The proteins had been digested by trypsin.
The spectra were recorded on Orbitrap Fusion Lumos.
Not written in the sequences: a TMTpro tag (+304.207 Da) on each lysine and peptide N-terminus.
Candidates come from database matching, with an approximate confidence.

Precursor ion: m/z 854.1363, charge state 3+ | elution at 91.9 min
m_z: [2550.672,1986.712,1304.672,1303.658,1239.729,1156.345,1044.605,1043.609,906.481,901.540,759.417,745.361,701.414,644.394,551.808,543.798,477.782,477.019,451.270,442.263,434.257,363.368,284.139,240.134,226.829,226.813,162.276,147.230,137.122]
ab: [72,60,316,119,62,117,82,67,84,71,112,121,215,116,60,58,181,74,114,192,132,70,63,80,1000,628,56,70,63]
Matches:
1. Q(deam)PIGVTAAITPWNFPAAMITR, 90%
PTMs: deamidation on Q1
Monoisotopic mass: 2559.3844 Da
Explained intensity: 26%
Bonds covered: 8 of 20
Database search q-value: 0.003
Precursor neutral mass: 2559.387 Da
Residues the ladder does not order: P2-I3, V5-T6, I9-T10, P11-N13, P15-R21
Peak assignments: 701.414 = b4; 434.257 = b1; 1303.658 = y11; 644.394 = b3; 759.417 = y7; 906.481 = y8; 1044.605 = b8 13C; 240.134 = PAA internal; 901.540 = b6; 1043.609 = b8; 1239.729 = b10-H2O